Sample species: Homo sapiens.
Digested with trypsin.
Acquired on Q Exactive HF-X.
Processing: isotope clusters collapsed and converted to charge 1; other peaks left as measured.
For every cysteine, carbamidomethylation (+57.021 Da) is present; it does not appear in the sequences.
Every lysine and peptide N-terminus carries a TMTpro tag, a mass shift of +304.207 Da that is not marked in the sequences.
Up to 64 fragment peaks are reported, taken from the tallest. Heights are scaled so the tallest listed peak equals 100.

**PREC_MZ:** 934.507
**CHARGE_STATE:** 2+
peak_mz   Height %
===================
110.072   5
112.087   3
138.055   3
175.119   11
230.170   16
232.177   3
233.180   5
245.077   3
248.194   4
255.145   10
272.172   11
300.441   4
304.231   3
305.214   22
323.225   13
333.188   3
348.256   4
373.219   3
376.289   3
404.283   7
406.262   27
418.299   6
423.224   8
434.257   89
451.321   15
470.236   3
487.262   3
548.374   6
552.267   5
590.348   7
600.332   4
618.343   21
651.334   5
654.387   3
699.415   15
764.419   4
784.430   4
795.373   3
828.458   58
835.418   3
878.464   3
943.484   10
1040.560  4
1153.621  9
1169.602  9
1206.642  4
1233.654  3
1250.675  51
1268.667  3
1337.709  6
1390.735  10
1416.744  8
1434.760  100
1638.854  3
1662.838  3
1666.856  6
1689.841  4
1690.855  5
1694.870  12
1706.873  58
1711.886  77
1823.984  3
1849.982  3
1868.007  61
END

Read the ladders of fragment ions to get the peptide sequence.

A neutral mass of 1866.999 Da follows from the precursor at m/z 934.507 with charge 2+.

Take water plus a proton (19.018) as the start and read the y series from the C-terminus:
y1 175.119: +156.101 = R
y2 272.172: +97.053 = P
y3 373.219: +101.047 = T
y4 487.262: +114.043 = N
y6 699.415: +212.153 = a gap that could be L/I + V
y7 828.458: +129.043 = E
y8 943.484: +115.026 = D
y10 1153.621: +210.137 = a gap that could be L/I + P
y11 1250.675: +97.054 = P
y12 1337.709: +87.034 = S
y13 1434.760: +97.051 = P
Mass difference, last y ion to MH+: 433.25 = E with the terminal +304.21

b series, read from the N-terminus, beginning at a proton (1.007):
b1 434.257: +433.250 = E with the terminal +304.21
b3 618.343: +184.086 = a gap that could be P + S
b(n) 1040.560: +422.217 = residues not identified by this step
b(n) 1169.602: +129.042 = E
b(n) 1268.667: +99.065 = V

From b 1268.667, y 487.262 and the neutral mass: 113.08 = L/I

These singly charged ions give only part of the sequence: EPSP{210.137}DEVLNTPR. Mass does not tell L from I, so L stands for either.

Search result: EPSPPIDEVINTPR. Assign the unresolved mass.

- PI: calculated 210.137, observed 210.137
Its calculated mass is 1867.001 Da, and the precursor gives 1866.999.

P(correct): 99%
Fragment ions: 1434.76: y13, 434.26: b1, 1868.01: p, 828.46: y7, 1250.68: y11, 406.26: a1, 305.21: intact tag, 618.34: b3, 699.42: y6, 175.12: y1, 272.17: y2, 255.15: y2-NH3, 943.48: y8, 1169.60: b8, 1153.62: y10, 423.22: int. PPID, 1416.74: y13-H2O, 590.35: a3, 1337.71: y12, 552.27: int. PPIDE, 651.33: int. PPIDEV, 600.33: b3-H2O, 1040.56: b7, 487.26: y4, 470.24: y4-NH3, 373.22: y3, 1233.65: y11-NH3, 1268.67: b9, 245.08: int. DE, 112.09: imm(R-NH3)